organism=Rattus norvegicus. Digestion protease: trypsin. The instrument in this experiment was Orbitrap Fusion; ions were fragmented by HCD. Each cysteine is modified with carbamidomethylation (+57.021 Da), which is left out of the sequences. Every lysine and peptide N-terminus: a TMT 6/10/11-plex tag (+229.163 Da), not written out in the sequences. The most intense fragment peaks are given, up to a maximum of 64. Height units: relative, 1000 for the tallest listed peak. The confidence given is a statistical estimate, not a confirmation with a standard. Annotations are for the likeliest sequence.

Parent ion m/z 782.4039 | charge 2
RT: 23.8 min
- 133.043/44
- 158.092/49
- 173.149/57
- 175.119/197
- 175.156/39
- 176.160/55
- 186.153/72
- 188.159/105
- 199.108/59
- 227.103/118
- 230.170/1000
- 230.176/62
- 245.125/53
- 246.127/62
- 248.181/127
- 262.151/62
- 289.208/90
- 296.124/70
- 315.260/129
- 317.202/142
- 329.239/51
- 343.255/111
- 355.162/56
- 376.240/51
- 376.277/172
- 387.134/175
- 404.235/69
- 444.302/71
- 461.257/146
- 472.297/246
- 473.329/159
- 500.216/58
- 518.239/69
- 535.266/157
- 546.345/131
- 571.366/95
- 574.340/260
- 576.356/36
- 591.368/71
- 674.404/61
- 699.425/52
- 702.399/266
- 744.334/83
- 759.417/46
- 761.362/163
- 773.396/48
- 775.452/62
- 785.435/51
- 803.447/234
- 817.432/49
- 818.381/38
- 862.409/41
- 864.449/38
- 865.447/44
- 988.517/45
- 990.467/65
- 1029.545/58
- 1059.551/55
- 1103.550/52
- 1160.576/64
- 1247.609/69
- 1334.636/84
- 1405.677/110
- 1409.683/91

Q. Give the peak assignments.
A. y1 +R (175.12); y2 +S (262.15); y4 +CL (535.27); y6 +PE (761.36); y7 +T (862.41); y8 +Q (990.47); y9 +L (1103.55); y10 +G (1160.58); y11 +S (1247.61); b1 +S (317.20); b2 +S (404.24); b3 +G (461.26); b4 +L (574.34); b5 +Q (702.40); b6 +T (803.45); b8 +PE (1029.55); y1-NH3 (158.09); y2-NH3 (245.13); y4-NH3 (518.24); y6-NH3 (744.33); b6-H2O (785.44); a1 (289.21); a2 (376.24); a4 (546.35); a5 (674.40); a6 (775.45); parent-H2O^2 (773.40); internal-PEC (387.13); internal-PECL (500.22); Imm-C(cam) (133.04); cleaved tag (230.17)

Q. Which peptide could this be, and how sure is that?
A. SSGLQTPECLSR
Estimated confidence: very strong
Lower-ranked matches: -

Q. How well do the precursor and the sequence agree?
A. Since the calculated m/z is 782.4035, the error works out to +0.4 ppm.